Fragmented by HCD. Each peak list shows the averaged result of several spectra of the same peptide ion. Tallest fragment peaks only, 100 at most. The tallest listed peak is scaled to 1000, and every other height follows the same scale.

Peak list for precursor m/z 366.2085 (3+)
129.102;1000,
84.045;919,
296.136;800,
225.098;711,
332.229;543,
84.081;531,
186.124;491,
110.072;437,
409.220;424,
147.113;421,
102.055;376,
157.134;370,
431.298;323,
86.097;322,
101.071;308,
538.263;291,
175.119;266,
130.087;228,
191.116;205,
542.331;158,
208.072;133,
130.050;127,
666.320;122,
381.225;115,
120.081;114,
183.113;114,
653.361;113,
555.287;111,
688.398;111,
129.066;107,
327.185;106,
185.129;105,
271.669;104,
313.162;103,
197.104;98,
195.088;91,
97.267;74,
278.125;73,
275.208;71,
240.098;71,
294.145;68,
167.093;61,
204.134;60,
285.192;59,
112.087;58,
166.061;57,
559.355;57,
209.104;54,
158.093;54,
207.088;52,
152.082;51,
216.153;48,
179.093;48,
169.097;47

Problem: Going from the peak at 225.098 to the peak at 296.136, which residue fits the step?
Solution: The peaks are 71.038 apart, matching alanine (A) with residue mass 71.037.

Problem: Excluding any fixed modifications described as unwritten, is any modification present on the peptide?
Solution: Modifications to report: none.

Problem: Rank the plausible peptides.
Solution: SHAIEQVGKK, 99%

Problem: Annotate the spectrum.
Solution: 129.102 [y1-H2O] | 84.045 [Imm-E-H2O] | 296.136 [b3] | 225.098 [b2] | 332.229 [y3] | 84.081 [Imm-K-NH3] | 186.124 [int(GK)] | 110.072 [Imm-H] | 409.220 [b4] | 147.113 [y1] | 102.055 [Imm-E] | 157.134 [int(AI-CO)] | 431.298 [y4] | 86.097 [Imm-L/I] | 101.071 [Imm-Q] | 538.263 [b5] | 130.087 [y1-NH3] | 542.331 [y5-NH3] | 666.320 [b6] | 381.225 [a4] | 688.398 [y6] | 185.129 [int(AI)] | 271.669 [y5-NH3++] | 197.104 [a2] | 278.125 [b3-H2O] | 275.208 [y2] | 285.192 [int(VGK)] | 559.355 [y5] | 209.104 [int(HA)] | 207.088 [b2-H2O] | 216.153 [y4++]